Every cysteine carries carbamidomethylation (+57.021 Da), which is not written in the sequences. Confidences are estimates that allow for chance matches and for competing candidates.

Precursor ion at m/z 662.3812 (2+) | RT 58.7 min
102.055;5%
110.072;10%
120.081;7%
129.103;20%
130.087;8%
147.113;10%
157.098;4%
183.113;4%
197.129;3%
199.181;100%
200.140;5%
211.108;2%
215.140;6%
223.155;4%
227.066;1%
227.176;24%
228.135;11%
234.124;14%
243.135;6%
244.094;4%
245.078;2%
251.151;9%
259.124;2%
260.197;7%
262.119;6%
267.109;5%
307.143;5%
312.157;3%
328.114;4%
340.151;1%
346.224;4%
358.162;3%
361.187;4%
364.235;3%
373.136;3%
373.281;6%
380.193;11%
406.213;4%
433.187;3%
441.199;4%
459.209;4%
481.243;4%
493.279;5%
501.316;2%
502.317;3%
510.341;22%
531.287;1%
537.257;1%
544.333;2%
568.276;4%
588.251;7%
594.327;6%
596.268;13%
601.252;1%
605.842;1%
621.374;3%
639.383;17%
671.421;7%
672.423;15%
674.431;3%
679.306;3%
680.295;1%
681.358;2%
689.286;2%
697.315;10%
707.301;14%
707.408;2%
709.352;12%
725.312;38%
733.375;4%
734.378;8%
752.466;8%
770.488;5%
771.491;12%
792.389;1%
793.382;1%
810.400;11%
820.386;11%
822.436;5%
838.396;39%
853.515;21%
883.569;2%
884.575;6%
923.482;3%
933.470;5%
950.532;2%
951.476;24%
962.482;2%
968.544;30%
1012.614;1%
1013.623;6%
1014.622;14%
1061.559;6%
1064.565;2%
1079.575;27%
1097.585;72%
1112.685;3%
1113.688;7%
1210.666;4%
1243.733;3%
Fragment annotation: y1 at 147.113; y2 at 260.197; y3 at 373.281; y4 at 510.341; y5 at 639.383; y6 at 752.466; y7 at 853.515; y8 at 968.544; y9 at 1097.585; y10 at 1210.666; y10^2 at 605.842; b2 at 227.176; b8 at 951.476; b9 at 1064.565; y1-18 at 129.103; y1-17 at 130.087; y5-18 at 621.374; y8-18 at 950.532; y9-18 at 1079.575; b8-18 at 933.470; a2 at 199.181; a8 at 923.482; internal TL-18 at 197.129; internal TL at 215.140; internal HI-28 at 223.155; internal ED-18 at 227.066; internal IE at 243.135; internal ED at 245.078; internal HI at 251.151; internal EH at 267.109; internal IED-18 at 340.151; internal IED at 358.162; internal HIL at 364.235; internal LEH at 380.193; internal IEDT at 459.209; internal TLEH at 481.243; internal LEHI at 493.279; immonium E at 102.055; immonium H at 110.072
Ranking:
- LIEDTLEHILK	almost certain
Modified residues: none
Elemental formula: C60H102N14O19
Protein match: Arginine deiminase (arcA, A0AAE6IX00)
Position in protein: 312-322

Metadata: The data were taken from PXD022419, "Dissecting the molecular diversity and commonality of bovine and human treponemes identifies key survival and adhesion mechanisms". Recorded for this sample: organism: Treponema phagedenis; material: cell pellet. Proteolytic enzyme: trypsin. These spectra were measured on Q Exactive.